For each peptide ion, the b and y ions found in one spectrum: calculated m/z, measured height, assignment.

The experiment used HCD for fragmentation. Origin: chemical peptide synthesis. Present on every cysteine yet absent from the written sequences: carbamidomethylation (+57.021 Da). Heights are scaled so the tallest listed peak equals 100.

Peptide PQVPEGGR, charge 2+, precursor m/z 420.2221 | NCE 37
175.119	11	y1
226.119	96	b2
232.140	1	y2
258.132	7	y5++
289.162	27	y3
325.187	8	b3
418.204	5	y4
515.257	100	y5
614.326	40	y6
742.384	17	y7

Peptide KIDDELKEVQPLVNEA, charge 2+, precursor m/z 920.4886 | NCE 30
219.098	9	y2
242.186	10	b2
333.140	34	y3
357.213	17	b3
432.209	16	y4
472.240	25	b4
486.256	3	b8++
535.790	3	b9++
545.293	2	y5
599.819	15	b10++
601.283	15	b5
642.346	100	y6
648.346	25	b11++
704.888	55	b12++
714.367	38	b6
754.422	52	b13++
770.404	13	y7
811.443	22	b14++
842.462	29	b7
875.965	26	b15++
971.504	18	b8
1070.573	44	b9
1126.610	7	y10
1198.631	89	b10
1239.694	2	y11
1295.684	3	b11
1368.737	2	y12
1408.768	11	b12
1507.837	10	b13

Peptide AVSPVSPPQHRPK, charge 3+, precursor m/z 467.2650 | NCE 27
147.113	1	y1
171.113	30	b2
244.166	4	y2
258.145	10	b3
381.722	3	y6++
400.267	3	y3
430.248	42	y7++
473.764	44	y8++
523.299	22	y9++
537.326	5	y4
571.825	56	y10++
615.341	100	y11++
665.384	2	y5
762.437	9	y6
859.490	25	y7
946.522	14	y8
1045.590	3	y9

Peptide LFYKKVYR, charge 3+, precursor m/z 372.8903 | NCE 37
175.119	88	y1
261.160	1	b2
283.176	2	y4++
338.182	22	y2
347.224	8	y5++
428.756	6	y6++
437.251	48	y3
502.290	3	y7++
552.318	2	b4
565.346	100	y4
693.441	53	y5
856.504	12	y6

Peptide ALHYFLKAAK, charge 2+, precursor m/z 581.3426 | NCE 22
147.113	6	y1
185.128	2	b2
218.150	3	y2
289.187	8	y3
322.187	27	b3
417.282	3	y4
472.771	1	b8++
485.251	8	b4
489.282	100	y8++
508.290	5	b9++
530.366	3	y5
545.824	7	y9++
632.319	3	b5
677.434	13	y6
745.403	4	b6
840.498	26	y7
873.498	4	b7
944.535	3	b8
977.557	5	y8
1015.572	6	b9

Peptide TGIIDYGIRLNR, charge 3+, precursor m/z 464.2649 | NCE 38
159.076	10	b2
175.119	13	y1
272.160	3	b3
289.162	2	y2
364.730	3	y6++
402.246	6	y3
446.262	100	y7++
503.775	23	y8++
560.317	43	y9++
616.859	12	y10++
645.370	20	y11++

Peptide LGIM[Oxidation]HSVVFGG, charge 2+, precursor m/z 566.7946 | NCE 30
133.061	33	y2
171.113	8	b2
280.129	66	y3
377.699	16	b7++
427.234	10	b8++
478.266	10	y5
568.291	5	b5
655.323	11	b6
754.392	52	b7
853.460	100	b8
1000.528	11	b9

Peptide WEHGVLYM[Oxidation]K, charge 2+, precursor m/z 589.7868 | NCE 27
147.113	10	y1
294.148	11	y2
316.129	12	b2
432.226	100	y7++
443.216	1	b7++
453.188	16	b3
457.212	9	y3
496.747	10	y8++
510.210	3	b4
516.734	2	b8++
570.296	13	y4
609.278	9	b5
669.364	4	y5
722.362	9	b6
726.385	24	y6
863.444	27	y7
885.425	10	b7
992.487	5	y8
1032.461	5	b8

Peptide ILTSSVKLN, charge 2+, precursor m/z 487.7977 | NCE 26
133.061	13	y1
227.175	45	b2
246.145	2	y2
328.223	7	b3
374.240	10	y3
374.714	4	y7++
431.256	2	y8++
473.308	6	y4
560.340	14	y5
647.372	24	y6
729.451	2	b7
748.420	100	y7
842.535	3	b8
861.504	13	y8

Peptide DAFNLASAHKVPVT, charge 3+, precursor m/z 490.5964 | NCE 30
110.071	8	immonium H
120.066	71	y1
187.071	84	b2
219.134	5	y2
316.187	100	y3
334.140	11	b3
340.708	13	y6++
415.255	11	y4
419.743	21	y8++
448.183	8	b4
455.261	47	y9++
511.803	50	y10++
543.350	13	y5
561.267	5	b5
568.825	84	y11++
642.359	71	y12++
677.878	5	y13++
680.409	29	y6
751.446	8	y7
838.478	21	y8
909.515	21	y9
1022.599	8	y10

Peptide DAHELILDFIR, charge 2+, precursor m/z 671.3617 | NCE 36
175.119	32	y1
288.203	5	y2
324.130	73	b3
435.271	68	y3
453.173	53	b4
550.298	16	y4
566.257	24	b5
578.330	19	y9++
663.382	42	y5
679.341	8	b6
776.466	61	y6
792.425	1	b7
889.551	100	y7
907.452	5	b8
1018.593	100	y8
1155.652	5	y9